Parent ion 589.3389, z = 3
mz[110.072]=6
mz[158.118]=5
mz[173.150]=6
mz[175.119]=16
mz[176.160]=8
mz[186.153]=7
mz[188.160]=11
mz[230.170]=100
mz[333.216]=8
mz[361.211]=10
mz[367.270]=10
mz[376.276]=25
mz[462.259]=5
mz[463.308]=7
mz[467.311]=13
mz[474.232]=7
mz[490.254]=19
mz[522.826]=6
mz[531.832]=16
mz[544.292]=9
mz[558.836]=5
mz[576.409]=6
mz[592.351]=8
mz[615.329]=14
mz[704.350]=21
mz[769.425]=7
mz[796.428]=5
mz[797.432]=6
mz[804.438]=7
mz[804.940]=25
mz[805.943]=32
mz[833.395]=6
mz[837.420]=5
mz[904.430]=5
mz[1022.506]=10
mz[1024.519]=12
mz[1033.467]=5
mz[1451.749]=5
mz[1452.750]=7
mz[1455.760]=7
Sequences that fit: {"[TMT6plex]-MEVDEAEK[TMT6plex]K[TMT6plex]": "very high, 99%"}
PTMs: a TMT 6/10/11-plex tag on the N-terminus, a TMT 6/10/11-plex tag on K8 and a TMT 6/10/11-plex tag on K9 | Mass error: +2.7 ppm | Bonds covered: 7 of 8 | Taxon: Mus musculus | Measured neutral mass: 1764.995 Da | Residues whose order the peaks leave open: V3-D4
Peaks accounted for: cleaved tag (230.170) | y1 (376.276) | b4 (704.350) | b2 (490.254) | y5^2 (531.832) | y4^2 (467.311) | b1 (361.211) | y2^2 (367.270) | a1 (333.216) | b5 (833.395) | y5-H2O^2 (522.826) | a2 (462.259) | b7 (1033.467) | b6 (904.430)

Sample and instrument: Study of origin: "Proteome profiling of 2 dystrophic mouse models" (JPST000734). organism=Mus musculus. Peptides were produced with trypsin as the protease. Tandem mass spectra were obtained on Q Exactive by means of HCD fragmentation.